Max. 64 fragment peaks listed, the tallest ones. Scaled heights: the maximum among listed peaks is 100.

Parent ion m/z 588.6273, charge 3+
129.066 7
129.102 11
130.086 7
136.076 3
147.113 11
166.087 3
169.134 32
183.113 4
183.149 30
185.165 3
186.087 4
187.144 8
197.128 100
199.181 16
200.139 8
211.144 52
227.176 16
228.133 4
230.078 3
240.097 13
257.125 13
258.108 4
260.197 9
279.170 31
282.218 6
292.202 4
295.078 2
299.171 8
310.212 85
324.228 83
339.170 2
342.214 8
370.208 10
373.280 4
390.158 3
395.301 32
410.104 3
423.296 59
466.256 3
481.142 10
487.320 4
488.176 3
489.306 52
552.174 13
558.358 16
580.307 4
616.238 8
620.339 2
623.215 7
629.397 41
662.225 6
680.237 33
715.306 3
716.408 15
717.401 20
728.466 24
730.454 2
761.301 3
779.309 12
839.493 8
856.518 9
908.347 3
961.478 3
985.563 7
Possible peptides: {"M(ox)M(ox)DAAAGVEQVAANIIK": 0.99}
Share of listed intensity explained: 30%
From protein: PTS system mannose-specific EIIAB component (IGS65_009095, A0AAX1K2V9)
Organism: Streptococcus mutans
Observed mass: 1762.860 Da
Residues whose order the peaks leave open: none
Annotation:
y1-H2O	129.102
y1-NH3	130.086
y1	147.113
y3++	187.144
AGV internal	228.133
AAN internal	257.125
DAA internal	258.108
y2	260.197
b2	295.078
QVA internal	299.171
QVAA internal	370.208
y3	373.280
b3	410.104
b4	481.142
y4	487.320
b5	552.174
y5	558.358
b7-CH4SO	616.238
b6	623.215
y6	629.397
b7-H2O	662.225
b7	680.237
b8-CH4SO	715.306
y7	728.466
b8-H2O	761.301
b8	779.309
y8-NH3	839.493
y8	856.518
b9	908.347
y9	985.563

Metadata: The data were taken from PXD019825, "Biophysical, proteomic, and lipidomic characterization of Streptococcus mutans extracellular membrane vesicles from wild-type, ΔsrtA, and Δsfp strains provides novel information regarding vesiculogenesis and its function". The sample was obtained from Streptococcus mutans serotype C. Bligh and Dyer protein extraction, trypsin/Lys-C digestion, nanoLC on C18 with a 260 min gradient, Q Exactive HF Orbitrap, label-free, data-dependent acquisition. Experimental condition: material: cytoplasmic membrane; medium: Terleckyj defined medium; genotype: sfp deletion. Proteins were cut into peptides with trypsin. The peptides were measured on Q Exactive HF.